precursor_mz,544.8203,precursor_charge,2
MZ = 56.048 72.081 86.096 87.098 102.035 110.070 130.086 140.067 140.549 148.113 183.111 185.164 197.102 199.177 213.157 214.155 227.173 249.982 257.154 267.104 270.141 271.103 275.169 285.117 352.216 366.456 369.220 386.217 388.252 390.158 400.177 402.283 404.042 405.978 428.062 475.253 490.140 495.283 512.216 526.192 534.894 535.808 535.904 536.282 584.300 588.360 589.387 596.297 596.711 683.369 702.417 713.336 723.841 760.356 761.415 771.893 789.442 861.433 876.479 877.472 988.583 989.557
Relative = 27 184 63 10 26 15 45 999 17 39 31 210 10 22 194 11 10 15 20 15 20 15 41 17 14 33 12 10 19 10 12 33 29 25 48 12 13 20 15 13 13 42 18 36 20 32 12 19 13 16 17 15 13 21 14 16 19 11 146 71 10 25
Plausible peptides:
* VLSSNTVLQK | firm, 99%
Modified residues: none
Chemical formula: C47H85N13O16
Calculated monoisotopic mass: 1087.6237 Da
Cleavages seen: 7 of 9
Source protein: Single-stranded DNA binding protein Ssb-like OB fold domain-containing protein (L484_012156, W9R7A6)
Residues the ladder does not order: T6-V7, Q9-K10
Fragment matches:
275.169	y2
388.252	y3
588.360	y5
702.417	y6
789.442	y7
876.479	y8
989.557	y9
495.283	y9²⁺
213.157	b2
130.086	y1-NH3
386.217	y7-H2O²⁺
584.300	b6-H2O
683.369	b7-H2O
185.164	a2
535.808	p-H2O²⁺
390.158	internal-SSNT
72.081	imm V
86.096	imm L/I
87.098	imm L/I M+1

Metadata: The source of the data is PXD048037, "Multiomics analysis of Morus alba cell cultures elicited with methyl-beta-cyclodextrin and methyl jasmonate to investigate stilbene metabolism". The specimen is from Morus alba. The sample: material: suspension culture cells; extract: total protein, phenol extraction, tryptic digest. enzyme=trypsin. Spectra were acquired by CID fragmentation; the instrument was 6550 iFunnel Q-TOF LC/MS.